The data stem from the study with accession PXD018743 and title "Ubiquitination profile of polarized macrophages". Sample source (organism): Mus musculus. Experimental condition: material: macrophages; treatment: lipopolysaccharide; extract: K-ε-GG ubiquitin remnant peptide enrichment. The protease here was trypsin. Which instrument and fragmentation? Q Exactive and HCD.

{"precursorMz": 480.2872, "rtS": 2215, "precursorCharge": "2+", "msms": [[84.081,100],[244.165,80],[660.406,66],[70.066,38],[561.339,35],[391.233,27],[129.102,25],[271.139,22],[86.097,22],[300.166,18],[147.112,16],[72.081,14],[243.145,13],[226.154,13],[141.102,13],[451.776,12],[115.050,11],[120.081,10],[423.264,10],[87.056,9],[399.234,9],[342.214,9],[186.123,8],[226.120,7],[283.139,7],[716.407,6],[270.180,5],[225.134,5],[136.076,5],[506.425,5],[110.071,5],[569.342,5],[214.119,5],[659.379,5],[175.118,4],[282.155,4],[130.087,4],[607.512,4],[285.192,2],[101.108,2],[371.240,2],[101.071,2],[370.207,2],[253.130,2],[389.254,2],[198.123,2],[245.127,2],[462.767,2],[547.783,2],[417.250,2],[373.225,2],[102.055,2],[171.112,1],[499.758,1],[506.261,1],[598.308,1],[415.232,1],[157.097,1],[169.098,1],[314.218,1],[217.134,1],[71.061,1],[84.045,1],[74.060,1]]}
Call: GK[GG]VGIFPK
Match confidence: high
Theoretical neutral mass: 958.5600 Da
Error: -0.2 ppm
Intensity explained: 77%
Backbone bonds with an ion: 6 of 7
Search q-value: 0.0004
From protein: Neutrophil cytosol factor 2 (Ncf2, O70145)
Organism: Mus musculus
Observed mass: 958.560 Da
Residues whose order the peaks leave open: G4-I5
Fragment ions: 147.112 = y1; 244.165 = y2; 391.233 = y3; 561.339 = y5; 660.406 = y6; 451.776 = y7^2; 300.166 = b2; 399.234 = b3; 569.342 = b5; 716.407 = b6; 129.102 = y1-H2O; 130.087 = y1-NH3; 226.154 = y2-H2O; 373.225 = y3-H2O; 282.155 = b2-H2O; 283.139 = b2-NH3; 371.240 = a3; 157.097 = int(VG); 171.112 = int(GI); 217.134 = int(FP-CO); 245.127 = int(FP); 270.180 = int(VGI); 314.218 = int(K[GG]V-CO); 342.214 = int(K[GG]V); 415.232 = int(GIFP); 417.250 = int(VGIF); 70.066 = P immonium; 72.081 = V immonium; 84.081 = K-NH3 immonium; 86.097 = L/I immonium; 101.108 = K immonium; 120.081 = F immonium